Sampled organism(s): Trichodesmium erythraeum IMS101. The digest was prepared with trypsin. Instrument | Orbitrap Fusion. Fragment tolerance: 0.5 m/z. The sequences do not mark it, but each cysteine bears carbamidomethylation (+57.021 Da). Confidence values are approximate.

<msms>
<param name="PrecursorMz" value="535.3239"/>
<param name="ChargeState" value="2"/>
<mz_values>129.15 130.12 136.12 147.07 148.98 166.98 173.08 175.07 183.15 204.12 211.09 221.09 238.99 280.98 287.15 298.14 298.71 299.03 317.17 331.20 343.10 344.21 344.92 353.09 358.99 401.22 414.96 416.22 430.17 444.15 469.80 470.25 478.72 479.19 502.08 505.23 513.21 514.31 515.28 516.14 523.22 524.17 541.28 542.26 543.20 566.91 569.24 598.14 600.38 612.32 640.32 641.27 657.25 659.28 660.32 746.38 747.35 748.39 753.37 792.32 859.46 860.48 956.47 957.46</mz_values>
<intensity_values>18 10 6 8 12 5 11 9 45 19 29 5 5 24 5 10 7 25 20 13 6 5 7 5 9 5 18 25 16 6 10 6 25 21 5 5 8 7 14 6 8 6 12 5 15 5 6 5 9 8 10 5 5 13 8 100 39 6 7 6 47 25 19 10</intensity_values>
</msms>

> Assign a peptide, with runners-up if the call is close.
IPLSGWVLGK
Certainty: 99%

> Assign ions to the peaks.
m/z 147.07: y1
m/z 204.12: y2
m/z 317.17: y3
m/z 416.22: y4
m/z 659.28: y6
m/z 746.38: y7
m/z 859.46: y8
m/z 430.17: y8^2
m/z 956.47: y9
m/z 478.72: y9^2
m/z 211.09: b2
m/z 753.37: b7
m/z 129.15: y1-H2O
m/z 183.15: a2
m/z 747.35: y7 isotope
m/z 860.48: y8 isotope
m/z 957.46: y9 isotope

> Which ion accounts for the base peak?
Peak at m/z 746.38, assigned y7: the last 7 residues (SGWVLGK), charge 1+.

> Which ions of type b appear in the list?
b2 and b7.

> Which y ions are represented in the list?
y1, y2, y3, y4, y6, y7, y8 and y9.